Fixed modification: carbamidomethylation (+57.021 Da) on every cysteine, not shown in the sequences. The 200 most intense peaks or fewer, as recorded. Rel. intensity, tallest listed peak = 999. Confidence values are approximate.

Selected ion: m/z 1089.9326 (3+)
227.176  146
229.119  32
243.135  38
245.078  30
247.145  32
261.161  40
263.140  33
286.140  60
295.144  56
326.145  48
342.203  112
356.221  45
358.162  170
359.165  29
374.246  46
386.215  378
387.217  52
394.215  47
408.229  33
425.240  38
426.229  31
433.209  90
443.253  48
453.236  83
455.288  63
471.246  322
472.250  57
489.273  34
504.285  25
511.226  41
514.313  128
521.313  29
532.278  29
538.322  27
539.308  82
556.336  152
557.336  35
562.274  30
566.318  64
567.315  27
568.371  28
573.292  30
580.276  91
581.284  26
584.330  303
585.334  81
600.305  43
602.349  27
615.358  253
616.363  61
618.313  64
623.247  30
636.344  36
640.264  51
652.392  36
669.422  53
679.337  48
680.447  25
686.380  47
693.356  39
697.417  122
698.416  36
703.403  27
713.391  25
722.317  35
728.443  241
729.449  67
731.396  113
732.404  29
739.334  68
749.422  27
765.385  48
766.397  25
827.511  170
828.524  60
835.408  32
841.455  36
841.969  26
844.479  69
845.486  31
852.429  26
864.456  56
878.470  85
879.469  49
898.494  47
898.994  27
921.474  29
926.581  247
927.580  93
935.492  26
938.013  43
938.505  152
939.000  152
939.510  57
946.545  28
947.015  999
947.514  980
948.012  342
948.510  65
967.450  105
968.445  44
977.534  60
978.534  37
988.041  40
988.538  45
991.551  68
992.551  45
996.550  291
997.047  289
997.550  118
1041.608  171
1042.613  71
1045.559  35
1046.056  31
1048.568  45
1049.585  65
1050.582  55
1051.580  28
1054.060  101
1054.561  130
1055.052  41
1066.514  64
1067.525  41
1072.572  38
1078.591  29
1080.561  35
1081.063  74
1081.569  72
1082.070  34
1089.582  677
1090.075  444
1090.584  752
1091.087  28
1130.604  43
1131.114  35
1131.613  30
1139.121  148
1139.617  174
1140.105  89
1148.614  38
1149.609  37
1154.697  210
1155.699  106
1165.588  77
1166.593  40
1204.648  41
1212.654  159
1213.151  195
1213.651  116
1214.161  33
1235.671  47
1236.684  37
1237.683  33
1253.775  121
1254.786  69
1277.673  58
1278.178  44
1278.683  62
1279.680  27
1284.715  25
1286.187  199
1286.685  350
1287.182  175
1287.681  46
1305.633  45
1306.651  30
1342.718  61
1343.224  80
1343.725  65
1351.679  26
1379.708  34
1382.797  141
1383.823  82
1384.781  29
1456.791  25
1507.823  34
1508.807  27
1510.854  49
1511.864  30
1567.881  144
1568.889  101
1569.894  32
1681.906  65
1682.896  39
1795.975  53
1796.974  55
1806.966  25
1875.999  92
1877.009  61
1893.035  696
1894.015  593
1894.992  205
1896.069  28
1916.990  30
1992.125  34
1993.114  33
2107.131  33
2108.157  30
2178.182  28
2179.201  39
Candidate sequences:
  LLEDLIFFVADVPNNGQEVLDVVITKPNR (0.99)
PTMs: none
Intensity explained: 69%
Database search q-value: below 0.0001
Protein: Inositol 1,4,5-trisphosphate-gated calcium channel ITPR2 (ITPR2, Q14571)
Protein's organism: Homo sapiens
Measured neutral mass: 3266.776 Da
Residues the ladder does not order: P27-R29
Peaks accounted for:
- y17 2+, 947.015
- y17 2+ M+1, 947.514
- y17, 1893.035
- y3, 386.215
- y23 2+ M+1, 1286.685
- y17 2+ M+2, 948.012
- b4, 471.246
- b5, 584.330
- y18 2+, 996.550
- y18 2+ M+1, 997.047
- y5, 615.358
- y8, 926.581
- y6, 728.443
- y10, 1154.697
- y23 2+, 1286.187
- y22 2+ M+1, 1213.151
- y23 2+ M+2, 1287.182
- y21 2+ M+1, 1139.617
- y9, 1041.608
- internal-LED, 358.162
- y7, 827.511
- y22 2+, 1212.654
- y17-NH3 2+ M+1, 939.000
- y17-NH3 2+, 938.505
- a5, 556.336
- y21 2+, 1139.121
- b2, 227.176
- y14, 1567.881
- y12, 1382.797
- y19 2+ M+1, 1054.561
- y4, 514.313
- b6, 697.417
- y11, 1253.775
- y18 2+ M+2, 997.550
- y22 2+ M+2, 1213.651
- internal-DLI, 342.203
- y10 M+1, 1155.699
- y14 M+1, 1568.889
- y19 2+, 1054.060
- y8 M+1, 927.580
- y17-NH3, 1875.999
- internal-FVAD, 433.209
- b4-H2O, 453.236
- b5 M+1, 585.334
- y24 2+ M+1, 1343.224
- y20-NH3 2+, 1081.063
- y20-NH3 2+ M+1, 1081.569
- y9 M+1, 1042.613
- b7, 844.479
- y11 M+1, 1254.786
- b8, 991.551
- y6 M+1, 729.449
- y24 2+ M+2, 1343.725
- y15, 1681.906
- y17 2+ M+3, 948.510
- b5-H2O, 566.318
- y8-NH3 2+, 455.288
- y23-NH3 2+ M+2, 1278.683
- y5 M+1, 616.363
- y17-NH3 M+1, 1877.009
- y24 2+, 1342.718
- internal-VAD, 286.140
- y23-NH3 2+, 1277.673
- b4 M+1, 472.250
- y17-NH3 2+ M+2, 939.510
- internal-FF, 295.144
- y16 M+1, 1796.974
- y16, 1795.975
- a6, 669.422
- y3 M+1, 387.217
- y13, 1510.854
- a4, 443.253
- internal-PNN, 326.145
- y16 2+, 898.494
- internal-FFV, 394.215
- internal-LIF, 374.246
- y23 2+ M+3, 1287.681
- b8 M+1, 992.551
- b3, 356.221
- y18-NH3 2+ M+1, 988.538
- y23-NH3 2+ M+1, 1278.178
- y21-NH3 2+, 1130.604
- y17-H2O 2+, 938.013
- internal-PNNGQ, 511.226
- internal-IF, 261.161
- y18-NH3 2+, 988.041
- y15 M+1, 1682.896
- y20 M+1, 2179.201
- internal-LE, 243.135
- y15 2+, 841.455
- b6 M+1, 698.416
- y20-H2O 2+, 1080.561
- y19-NH3 2+, 1045.559
- a5 M+1, 557.336
- y21-NH3 2+ M+1, 1131.114
- y18, 1992.125
- y20-NH3 2+ M+2, 1082.070
- internal-DLIF, 489.273
- y18 M+1, 1993.114
- y19, 2107.131
- internal-IFF, 408.229
- y22 2+ M+3, 1214.161
- internal-DL, 229.119
- y14 M+2, 1569.894
- internal-FV, 247.145
- b7 M+1, 845.486
- y19-NH3 2+ M+1, 1046.056
- internal-ED, 245.078
- y21-NH3 2+ M+2, 1131.613
- y13 M+1, 1511.864
- internal-LED M+1, 359.165
- y9 2+, 521.313
- y20, 2178.182
- y16 2+ M+1, 898.994
- y26 2+, 1456.791

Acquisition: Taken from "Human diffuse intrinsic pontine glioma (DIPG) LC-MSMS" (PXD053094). The sample derives from Homo sapiens. Digest: trypsin. Setup: Q Exactive HF, HCD.